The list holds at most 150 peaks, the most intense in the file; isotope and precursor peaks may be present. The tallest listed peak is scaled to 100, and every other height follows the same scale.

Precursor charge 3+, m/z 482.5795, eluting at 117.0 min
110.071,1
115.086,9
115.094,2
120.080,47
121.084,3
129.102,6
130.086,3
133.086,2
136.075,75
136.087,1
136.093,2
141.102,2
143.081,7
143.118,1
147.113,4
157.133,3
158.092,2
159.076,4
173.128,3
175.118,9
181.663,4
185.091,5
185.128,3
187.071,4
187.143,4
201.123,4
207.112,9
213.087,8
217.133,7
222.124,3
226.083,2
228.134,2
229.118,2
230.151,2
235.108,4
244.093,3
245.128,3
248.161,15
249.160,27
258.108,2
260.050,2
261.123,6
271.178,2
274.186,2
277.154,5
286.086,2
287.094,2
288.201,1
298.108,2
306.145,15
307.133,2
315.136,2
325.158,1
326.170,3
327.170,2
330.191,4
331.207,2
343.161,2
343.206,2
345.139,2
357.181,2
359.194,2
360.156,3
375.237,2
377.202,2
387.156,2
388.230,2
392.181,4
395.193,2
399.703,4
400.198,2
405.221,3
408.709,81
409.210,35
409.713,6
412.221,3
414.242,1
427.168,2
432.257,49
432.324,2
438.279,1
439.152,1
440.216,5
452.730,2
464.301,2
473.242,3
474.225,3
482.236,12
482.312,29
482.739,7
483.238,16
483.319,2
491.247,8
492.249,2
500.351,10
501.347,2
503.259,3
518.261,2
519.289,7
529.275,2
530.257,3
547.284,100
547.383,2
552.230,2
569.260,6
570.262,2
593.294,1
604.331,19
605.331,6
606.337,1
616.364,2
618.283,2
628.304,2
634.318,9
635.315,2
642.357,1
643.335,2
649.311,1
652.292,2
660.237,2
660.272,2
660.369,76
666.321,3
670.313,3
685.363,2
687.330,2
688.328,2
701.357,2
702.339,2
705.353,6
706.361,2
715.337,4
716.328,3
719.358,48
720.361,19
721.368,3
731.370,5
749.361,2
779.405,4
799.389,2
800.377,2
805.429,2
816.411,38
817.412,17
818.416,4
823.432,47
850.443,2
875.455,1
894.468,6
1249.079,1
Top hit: DAAELAGLADSTGVR, probability 90%
Modifications: none
Calculated mass: 1444.7158 Da
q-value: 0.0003
Stretches of unproven order: D1-A2, L5-A6
Assignments:
mz,ion
158.092,y1-NH3
159.076,a2
175.118,y1
187.071,b2
258.108,b3
274.186,y2
331.207,y3
387.156,b4
414.242,y4-H2O
432.257,y4
519.289,y5
628.304,b7
634.318,y6
687.330,y7-H2O
688.328,y7-NH3
705.353,y7
706.361,y7 13C
875.455,y9
Probably co-isolated: FPDLNETK, charge 2, m/z 482.24; its peaks: y1 147.113, b2 245.128, y2 248.161, b3 360.156, y3 377.202, b4 473.242, y4 491.247, y5 604.331, b6 716.328, y6 719.358, y7 816.411

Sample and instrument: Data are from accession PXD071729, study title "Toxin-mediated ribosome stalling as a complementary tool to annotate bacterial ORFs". The sample under study is from Mycobacterium tuberculosis H37Rv. Digestion of the proteins employed trypsin. Spectra from Orbitrap Eclipse.